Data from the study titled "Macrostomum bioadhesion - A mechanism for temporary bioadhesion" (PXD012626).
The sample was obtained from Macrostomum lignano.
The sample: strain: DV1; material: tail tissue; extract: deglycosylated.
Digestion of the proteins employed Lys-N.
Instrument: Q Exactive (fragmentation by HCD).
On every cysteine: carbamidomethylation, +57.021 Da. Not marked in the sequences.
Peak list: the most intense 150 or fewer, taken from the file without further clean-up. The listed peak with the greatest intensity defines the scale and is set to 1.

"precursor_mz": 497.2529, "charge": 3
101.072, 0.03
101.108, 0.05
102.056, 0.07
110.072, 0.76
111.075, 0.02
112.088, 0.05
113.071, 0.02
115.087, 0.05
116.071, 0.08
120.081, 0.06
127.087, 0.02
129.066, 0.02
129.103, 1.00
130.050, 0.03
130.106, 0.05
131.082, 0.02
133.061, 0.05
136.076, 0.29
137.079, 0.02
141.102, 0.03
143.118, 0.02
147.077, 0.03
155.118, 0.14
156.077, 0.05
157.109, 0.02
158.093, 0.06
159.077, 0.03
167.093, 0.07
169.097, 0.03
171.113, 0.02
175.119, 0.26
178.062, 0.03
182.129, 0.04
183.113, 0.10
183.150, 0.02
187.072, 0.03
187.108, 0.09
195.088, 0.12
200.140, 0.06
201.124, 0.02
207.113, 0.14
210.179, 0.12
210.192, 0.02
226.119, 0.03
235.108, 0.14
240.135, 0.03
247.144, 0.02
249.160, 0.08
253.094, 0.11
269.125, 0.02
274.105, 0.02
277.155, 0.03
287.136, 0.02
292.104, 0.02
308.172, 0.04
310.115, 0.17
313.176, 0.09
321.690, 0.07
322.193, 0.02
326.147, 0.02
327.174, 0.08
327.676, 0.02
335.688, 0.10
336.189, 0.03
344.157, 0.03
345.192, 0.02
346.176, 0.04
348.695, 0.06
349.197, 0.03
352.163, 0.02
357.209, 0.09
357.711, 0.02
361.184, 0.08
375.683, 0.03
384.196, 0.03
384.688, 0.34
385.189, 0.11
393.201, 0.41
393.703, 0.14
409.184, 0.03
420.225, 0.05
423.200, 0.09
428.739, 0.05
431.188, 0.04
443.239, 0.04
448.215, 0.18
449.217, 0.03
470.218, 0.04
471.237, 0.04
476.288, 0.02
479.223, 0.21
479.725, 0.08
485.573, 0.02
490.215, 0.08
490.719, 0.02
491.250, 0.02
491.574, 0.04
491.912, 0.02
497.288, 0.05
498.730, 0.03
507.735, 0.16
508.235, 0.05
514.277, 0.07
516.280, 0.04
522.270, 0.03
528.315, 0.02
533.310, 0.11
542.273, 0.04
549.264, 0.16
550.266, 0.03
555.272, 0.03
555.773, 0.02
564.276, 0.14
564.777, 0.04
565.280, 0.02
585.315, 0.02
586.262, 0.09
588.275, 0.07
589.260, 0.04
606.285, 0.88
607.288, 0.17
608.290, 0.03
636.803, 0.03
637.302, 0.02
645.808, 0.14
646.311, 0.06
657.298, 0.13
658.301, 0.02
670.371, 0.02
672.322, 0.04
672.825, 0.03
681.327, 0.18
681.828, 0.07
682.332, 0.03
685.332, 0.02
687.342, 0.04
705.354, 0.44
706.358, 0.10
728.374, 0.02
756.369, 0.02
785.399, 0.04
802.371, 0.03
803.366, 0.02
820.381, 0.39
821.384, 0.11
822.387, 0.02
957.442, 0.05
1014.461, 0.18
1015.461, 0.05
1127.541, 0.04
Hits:
#1 KAYLGHDVGTSGER [0.99]
PTMs: none
Calculated mass: 1488.7321 Da
Fragment matches:
606.285 y6
110.072 immonium H
705.354 y7
393.201 b7++
820.381 y8
384.688 b7-NH3++
136.076 immonium Y
175.119 y1
479.223 y9++
1014.461 y10
681.327 y13++
448.215 y4
607.288 y6 13C
310.115 internal GHD
549.264 y5
507.735 y10++
645.808 y12++
393.703 b7++ 13C
235.108 internal AY
564.276 y11++
207.113 internal AY-CO
195.088 internal GH
253.094 internal HD
533.310 b5
821.384 y8 13C
385.189 b7-NH3++ 13C
335.688 b6++
183.113 b2-NH3
706.358 y7 13C
423.200 internal LGHD
327.174 b6-NH3++
479.725 y9++ 13C
249.160 internal YL-CO
361.184 y3
588.275 y6-H2O
167.093 internal GH-CO
102.056 immonium E
681.828 y13++ 13C
158.093 y1-NH3
646.311 y12++ 13C
200.140 b2
101.108 a1
1015.461 y10 13C
508.235 y10++ 13C
112.088 immonium R-NH3
957.442 y9
785.399 b7
564.777 y11++ 13C
516.280 b5-NH3
672.322 y13-H2O++
182.129 b2-H2O
308.172 internal LGH
687.342 y7-H2O
346.176 b3-NH3
1127.541 y11
471.237 internal YLGH
431.188 y4-NH3
589.260 y6-NH3
491.574 precursor-NH3+++
470.218 y9-H2O++
636.803 y12-H2O++
277.155 internal YL
344.157 y3-NH3
187.072 internal GE
384.196 b7-H2O++
555.272 y11-H2O++
449.217 y4 13C
608.290 y6 13C2
682.332 y13++ 13C2
409.184 internal GHDV
550.266 y5 13C
802.371 y8-H2O
336.189 b6++ 13C
672.825 y13-H2O++ 13C
159.077 internal GT
157.109 y1-H2O
111.075 immonium H 13C
491.912 precursor-NH3+++ 13C
822.387 y8 13C2
637.302 y12-H2O++ 13C
670.371 b6
143.118 internal LG-CO
274.105 internal SGE
287.136 y2-NH3
476.288 b4
171.113 internal LG
137.079 immonium Y 13C
352.163 internal HDV
565.280 y11++ 13C2
491.250 precursor-H2O+++
327.676 b6-NH3++ 13C
131.082 internal GT-CO
345.192 b3-H2O
555.773 y11-H2O++ 13C